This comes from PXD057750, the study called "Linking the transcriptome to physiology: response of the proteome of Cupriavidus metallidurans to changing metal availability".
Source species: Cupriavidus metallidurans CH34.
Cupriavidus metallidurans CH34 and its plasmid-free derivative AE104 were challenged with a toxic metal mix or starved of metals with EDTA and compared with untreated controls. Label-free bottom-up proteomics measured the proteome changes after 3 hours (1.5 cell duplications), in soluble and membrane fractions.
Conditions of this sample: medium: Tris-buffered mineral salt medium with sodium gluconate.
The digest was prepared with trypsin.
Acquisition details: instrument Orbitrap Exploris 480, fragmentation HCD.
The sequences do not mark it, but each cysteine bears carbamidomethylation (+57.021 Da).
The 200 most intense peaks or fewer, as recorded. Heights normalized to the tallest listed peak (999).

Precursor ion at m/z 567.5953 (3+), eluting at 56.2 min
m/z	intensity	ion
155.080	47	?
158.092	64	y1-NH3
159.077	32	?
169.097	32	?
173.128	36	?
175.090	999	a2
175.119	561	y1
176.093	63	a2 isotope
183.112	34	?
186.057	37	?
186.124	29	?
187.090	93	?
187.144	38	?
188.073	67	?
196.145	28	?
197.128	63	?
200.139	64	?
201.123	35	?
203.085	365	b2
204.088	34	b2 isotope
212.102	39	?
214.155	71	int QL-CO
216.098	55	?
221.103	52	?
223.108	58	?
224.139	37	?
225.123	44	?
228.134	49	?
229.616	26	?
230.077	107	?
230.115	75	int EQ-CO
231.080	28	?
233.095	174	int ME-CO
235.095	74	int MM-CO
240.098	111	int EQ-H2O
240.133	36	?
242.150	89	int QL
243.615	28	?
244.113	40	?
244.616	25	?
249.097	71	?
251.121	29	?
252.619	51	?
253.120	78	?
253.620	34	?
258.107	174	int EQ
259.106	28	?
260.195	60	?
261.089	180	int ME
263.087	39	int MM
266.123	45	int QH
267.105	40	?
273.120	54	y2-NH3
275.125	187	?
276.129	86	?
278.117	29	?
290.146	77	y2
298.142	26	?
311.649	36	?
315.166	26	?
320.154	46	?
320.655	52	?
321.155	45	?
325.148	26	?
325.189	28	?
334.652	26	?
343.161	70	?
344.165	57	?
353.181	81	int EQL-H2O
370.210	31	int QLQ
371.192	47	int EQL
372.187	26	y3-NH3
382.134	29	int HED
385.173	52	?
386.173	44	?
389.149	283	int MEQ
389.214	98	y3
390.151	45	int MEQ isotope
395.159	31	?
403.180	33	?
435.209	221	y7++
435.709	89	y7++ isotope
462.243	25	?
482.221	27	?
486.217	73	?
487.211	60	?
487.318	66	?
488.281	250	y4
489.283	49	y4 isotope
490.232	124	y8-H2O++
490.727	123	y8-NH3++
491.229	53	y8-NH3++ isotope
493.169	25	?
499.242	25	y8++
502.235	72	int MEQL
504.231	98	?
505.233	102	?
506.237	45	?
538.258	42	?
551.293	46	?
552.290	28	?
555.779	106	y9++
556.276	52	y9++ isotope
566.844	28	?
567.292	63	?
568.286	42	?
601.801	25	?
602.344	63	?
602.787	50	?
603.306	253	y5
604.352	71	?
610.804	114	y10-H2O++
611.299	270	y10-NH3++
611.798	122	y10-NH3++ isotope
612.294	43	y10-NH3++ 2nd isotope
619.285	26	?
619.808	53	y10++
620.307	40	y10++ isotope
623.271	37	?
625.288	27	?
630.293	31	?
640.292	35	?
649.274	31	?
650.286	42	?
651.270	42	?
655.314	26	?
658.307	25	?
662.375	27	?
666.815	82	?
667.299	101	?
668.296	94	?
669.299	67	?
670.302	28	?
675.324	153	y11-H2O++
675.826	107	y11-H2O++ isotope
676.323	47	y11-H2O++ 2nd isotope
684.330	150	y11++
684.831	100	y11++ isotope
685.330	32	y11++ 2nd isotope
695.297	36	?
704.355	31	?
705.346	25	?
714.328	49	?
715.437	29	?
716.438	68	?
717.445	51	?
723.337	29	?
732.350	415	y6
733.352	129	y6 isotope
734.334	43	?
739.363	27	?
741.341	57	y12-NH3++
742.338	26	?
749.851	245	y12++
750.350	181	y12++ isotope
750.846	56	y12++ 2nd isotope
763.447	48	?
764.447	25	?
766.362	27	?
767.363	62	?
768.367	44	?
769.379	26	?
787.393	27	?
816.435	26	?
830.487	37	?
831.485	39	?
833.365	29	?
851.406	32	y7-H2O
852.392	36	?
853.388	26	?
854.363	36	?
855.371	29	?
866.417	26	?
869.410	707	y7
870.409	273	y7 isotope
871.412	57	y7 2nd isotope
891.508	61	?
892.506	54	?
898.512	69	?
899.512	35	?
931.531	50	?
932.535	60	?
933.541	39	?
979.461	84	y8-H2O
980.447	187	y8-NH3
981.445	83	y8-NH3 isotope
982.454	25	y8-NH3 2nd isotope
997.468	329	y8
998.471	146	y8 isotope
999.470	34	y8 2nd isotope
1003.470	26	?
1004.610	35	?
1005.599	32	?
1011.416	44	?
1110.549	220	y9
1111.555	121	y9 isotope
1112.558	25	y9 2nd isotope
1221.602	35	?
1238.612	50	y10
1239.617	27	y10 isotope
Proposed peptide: AMMEQLQHEDVVDR (almost certain, 99%)
PTMs: none; Mass error: -1.0 ppm; Intensity explained: 64%; Bonds covered: 12 of 13; From protein: DNA-directed RNA polymerase subunit beta' (rpoC, Q1LI21); Neutral mass: 1699.764 Da